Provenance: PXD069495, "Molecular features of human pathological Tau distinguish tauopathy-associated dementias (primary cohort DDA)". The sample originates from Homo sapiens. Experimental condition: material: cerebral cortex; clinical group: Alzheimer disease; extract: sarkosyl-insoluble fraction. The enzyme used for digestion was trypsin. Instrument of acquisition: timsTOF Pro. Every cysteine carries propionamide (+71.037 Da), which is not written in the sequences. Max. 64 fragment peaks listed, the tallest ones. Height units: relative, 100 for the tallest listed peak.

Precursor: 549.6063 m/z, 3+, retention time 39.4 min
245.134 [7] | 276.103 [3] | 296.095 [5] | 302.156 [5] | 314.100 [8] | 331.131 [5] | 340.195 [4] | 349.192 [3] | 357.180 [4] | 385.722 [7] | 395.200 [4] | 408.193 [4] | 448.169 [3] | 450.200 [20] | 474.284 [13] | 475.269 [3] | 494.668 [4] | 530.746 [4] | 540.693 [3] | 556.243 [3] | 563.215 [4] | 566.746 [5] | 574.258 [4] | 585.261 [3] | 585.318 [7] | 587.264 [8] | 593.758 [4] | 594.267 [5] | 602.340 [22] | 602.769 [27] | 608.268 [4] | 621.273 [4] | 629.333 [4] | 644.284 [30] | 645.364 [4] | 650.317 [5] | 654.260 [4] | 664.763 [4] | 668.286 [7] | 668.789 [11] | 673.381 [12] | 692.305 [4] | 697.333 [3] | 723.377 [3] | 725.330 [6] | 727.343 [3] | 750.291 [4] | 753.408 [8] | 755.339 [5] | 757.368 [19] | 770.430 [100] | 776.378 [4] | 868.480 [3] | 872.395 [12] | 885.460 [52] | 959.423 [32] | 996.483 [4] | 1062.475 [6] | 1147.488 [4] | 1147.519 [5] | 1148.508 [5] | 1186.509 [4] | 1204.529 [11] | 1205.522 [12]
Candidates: {"VVLMGSTSDLGHCEK": 0.99}
Mods: only the fixed ones | Chemical formula: C68H115N19O24S2 | Calculated monoisotopic mass: 1645.7804 Da | Mass error: +10.1 ppm | Share of listed intensity explained: 34% | Backbone bonds with an ion: 10 of 14 | Protein match: Bifunctional phosphoribosylaminoimidazole carboxylase/phosphoribosylaminoimidazole succinocarboxamide synthetase (PAICS, P22234) | Taxon: Homo sapiens | Measured neutral mass: 1645.797 Da | Termini: one end was not made by the enzyme | Residues the ladder does not order: V1-L3, C13-K15
Fragment matches: 959.423 -> y8, 644.284 -> y5, 602.769 -> y11 2+, 450.200 -> y3, 757.368 -> y6, 872.395 -> y7, 1205.522 -> y11 isotope, 1204.529 -> y11, 587.264 -> y4, 668.286 -> y12 2+, 1147.519 -> y10, 302.156 -> int LMG, 530.746 -> y9 2+, 593.758 -> y11-H2O 2+, 1186.509 -> y11-H2O, 574.258 -> y10 2+, 276.103 -> int MGS